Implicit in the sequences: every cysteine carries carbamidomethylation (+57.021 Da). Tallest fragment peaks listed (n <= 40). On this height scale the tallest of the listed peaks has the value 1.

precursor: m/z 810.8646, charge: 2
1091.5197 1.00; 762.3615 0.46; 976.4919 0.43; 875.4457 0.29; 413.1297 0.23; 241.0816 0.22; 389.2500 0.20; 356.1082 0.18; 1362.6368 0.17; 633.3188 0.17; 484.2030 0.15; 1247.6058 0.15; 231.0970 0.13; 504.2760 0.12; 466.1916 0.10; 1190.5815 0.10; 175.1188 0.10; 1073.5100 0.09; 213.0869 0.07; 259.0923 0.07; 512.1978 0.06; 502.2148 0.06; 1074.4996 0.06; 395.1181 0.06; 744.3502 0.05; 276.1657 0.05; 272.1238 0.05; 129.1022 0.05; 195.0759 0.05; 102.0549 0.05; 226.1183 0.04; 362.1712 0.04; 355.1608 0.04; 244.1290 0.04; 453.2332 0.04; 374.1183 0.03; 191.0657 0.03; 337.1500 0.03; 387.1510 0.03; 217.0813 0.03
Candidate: EEDGVDTIEEDLTR (prob. 99%)
Calculated monoisotopic mass: 1619.7162 Da; Explained intensity: 85%; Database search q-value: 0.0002; Observed mass: 1619.715 Da
What each peak is: a1 = 102.0549 | y1 = 175.1188 | internal-DT = 217.0813 | a2 = 231.0970 | b2-H2O = 241.0816 | b2 = 259.0923 | internal-DGV = 272.1238 | y2 = 276.1657 | b3-H2O = 356.1082 | b3 = 374.1183 | internal-DGVD = 387.1510 | y3 = 389.2500 | b4-H2O = 413.1297 | y4 = 504.2760 | b5-H2O = 512.1978 | y5 = 633.3188 | y6-H2O = 744.3502 | y6 = 762.3615 | y7 = 875.4457 | y8 = 976.4919 | y9-H2O = 1073.5100 | y9-NH3 = 1074.4996 | y9 = 1091.5197 | y10 = 1190.5815 | y11 = 1247.6058 | y12 = 1362.6368

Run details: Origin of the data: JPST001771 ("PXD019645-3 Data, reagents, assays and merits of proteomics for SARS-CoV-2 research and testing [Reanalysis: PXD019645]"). Sample conditions: material: cells. Proteins were cut into peptides with trypsin. Data were collected on Orbitrap Fusion Lumos.